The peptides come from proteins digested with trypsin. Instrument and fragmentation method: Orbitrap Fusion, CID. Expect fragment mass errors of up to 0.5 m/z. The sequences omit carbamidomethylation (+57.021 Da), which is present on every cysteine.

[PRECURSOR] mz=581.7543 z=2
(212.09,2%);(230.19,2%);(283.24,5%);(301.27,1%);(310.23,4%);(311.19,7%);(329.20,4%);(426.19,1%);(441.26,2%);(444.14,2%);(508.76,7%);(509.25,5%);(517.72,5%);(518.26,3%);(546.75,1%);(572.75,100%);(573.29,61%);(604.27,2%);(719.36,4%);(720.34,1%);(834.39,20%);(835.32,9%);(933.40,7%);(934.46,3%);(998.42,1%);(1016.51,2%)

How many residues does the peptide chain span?
It contains 10 residues.

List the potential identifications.
1) AGTVDDYMYK (confidence 99%)

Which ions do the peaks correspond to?
572.75	prec-H2O++
834.39	y6
835.32	y6 M+1
933.40	y7
311.19	b4-H2O
517.72	y8++
719.36	y5
310.23	y2
329.20	b4
934.46	y7 M+1
604.27	y4
230.19	b3
441.26	y3
301.27	a4
998.42	b9-H2O
720.34	y5 M+1

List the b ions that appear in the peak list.
b3 and b4.

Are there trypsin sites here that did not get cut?
No, none.